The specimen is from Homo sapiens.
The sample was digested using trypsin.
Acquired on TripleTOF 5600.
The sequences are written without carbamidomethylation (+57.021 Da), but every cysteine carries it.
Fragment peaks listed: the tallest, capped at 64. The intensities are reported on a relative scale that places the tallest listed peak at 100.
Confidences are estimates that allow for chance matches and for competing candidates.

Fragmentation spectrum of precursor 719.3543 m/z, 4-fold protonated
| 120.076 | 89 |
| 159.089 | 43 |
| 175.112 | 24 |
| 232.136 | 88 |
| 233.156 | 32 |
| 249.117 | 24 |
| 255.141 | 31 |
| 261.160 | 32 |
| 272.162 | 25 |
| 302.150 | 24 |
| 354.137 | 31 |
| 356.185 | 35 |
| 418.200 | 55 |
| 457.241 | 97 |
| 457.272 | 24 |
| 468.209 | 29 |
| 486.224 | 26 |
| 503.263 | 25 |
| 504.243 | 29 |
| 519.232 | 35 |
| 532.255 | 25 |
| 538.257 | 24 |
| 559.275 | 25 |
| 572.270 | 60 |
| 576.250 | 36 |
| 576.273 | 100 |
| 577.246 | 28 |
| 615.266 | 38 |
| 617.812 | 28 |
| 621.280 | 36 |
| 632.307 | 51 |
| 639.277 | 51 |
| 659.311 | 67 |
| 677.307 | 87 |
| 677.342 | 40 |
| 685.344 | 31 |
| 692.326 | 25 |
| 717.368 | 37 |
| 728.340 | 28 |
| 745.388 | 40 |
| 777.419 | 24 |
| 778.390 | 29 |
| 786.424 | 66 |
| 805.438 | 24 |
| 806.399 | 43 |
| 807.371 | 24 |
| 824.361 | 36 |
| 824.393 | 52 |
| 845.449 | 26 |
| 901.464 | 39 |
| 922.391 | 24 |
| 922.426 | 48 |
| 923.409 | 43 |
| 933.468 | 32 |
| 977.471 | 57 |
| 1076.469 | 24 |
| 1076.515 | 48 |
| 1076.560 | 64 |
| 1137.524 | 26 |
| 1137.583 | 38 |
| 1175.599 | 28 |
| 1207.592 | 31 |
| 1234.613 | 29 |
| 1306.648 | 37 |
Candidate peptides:
1. LFENQLVGPESIAHIGDVMFTGTADGR [highly likely]
Theoretical neutral mass: 2873.4018 Da
Matched intensity: 29%
Measured neutral mass: 2873.388 Da
Order taken from the database: L1-F2, E3-N4, V7-G8, P9-M19, F20-T21, G22-T23, A24-D25, G26-R27
Annotation: 232.136 = y2+, 261.160 = b2+, 272.162 = internal-SIA, 418.200 = y4+, 504.243 = b4+, 519.232 = y10-NH3++, 576.250 = y11-H2O++, 576.273 = y6+, 615.266 = b5-NH3+, 632.307 = b5+, 659.311 = y7-H2O+, 745.388 = b6+, 807.371 = y8-NH3+, 824.393 = y8+, 901.464 = b8+, 1234.613 = y24-NH3++